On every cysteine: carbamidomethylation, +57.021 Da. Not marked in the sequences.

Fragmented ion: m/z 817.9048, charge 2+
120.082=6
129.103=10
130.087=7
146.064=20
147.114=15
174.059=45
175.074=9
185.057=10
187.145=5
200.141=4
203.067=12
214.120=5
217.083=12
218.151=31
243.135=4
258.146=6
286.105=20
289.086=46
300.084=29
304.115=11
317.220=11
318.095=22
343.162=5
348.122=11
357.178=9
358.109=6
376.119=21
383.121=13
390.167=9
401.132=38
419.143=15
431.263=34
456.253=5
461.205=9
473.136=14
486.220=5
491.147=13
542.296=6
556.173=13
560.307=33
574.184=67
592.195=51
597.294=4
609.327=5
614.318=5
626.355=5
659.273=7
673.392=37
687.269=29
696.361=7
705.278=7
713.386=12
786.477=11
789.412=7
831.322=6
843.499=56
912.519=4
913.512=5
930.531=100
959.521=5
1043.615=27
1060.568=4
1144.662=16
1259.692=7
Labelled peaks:
129.103,y1-H2O
130.087,y1-NH3
146.064,a1
147.114,y1
174.059,b1
175.074,int(DS-CO)
185.057,int(DS-H2O)
200.141,y2-H2O
203.067,int(DS)
214.120,int(NV)
217.083,int(DT)
218.151,y2
243.135,int(LE)
258.146,int(LSG)
286.105,int(SDT-H2O)
289.086,b2
300.084,int(DSD-H2O)
304.115,int(SDT)
317.220,y3
318.095,int(DSD)
343.162,int(ENV)
348.122,a3
357.178,int(LEN)
358.109,b3-H2O
376.119,b3
419.143,int(DSDT)
431.263,y4
473.136,b4-H2O
491.147,b4
542.296,y5-H2O
560.307,y5
574.184,b5-H2O
592.195,b5
673.392,y6
687.269,b6-H2O
705.278,b6
786.477,y7
831.322,b8-H2O
843.499,y8
912.519,y9-H2O
913.512,y9-NH3
930.531,y9
1043.615,y10
1144.662,y11
1259.692,y12
Proposed sequence: [Acetyl]-MDSDTLSGLLENVAK
Posterior probability: 99%
Calculated monoisotopic mass: 1633.7869 Da | Error: +5.0 ppm | Intensity explained: 85%

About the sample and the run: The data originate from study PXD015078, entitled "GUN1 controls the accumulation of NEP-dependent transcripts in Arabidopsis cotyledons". The sample was prepared from Arabidopsis thaliana. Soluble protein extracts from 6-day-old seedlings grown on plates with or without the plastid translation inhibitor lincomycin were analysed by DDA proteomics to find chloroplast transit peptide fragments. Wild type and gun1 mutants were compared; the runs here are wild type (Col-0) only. Sample conditions: strain: Col-0; genotype: wild type; material: seedlings (cotyledons); treatment: lincomycin; time: 6 days after sowing; extract: soluble protein fraction. enzyme=trypsin. The peptides were measured on Q Exactive.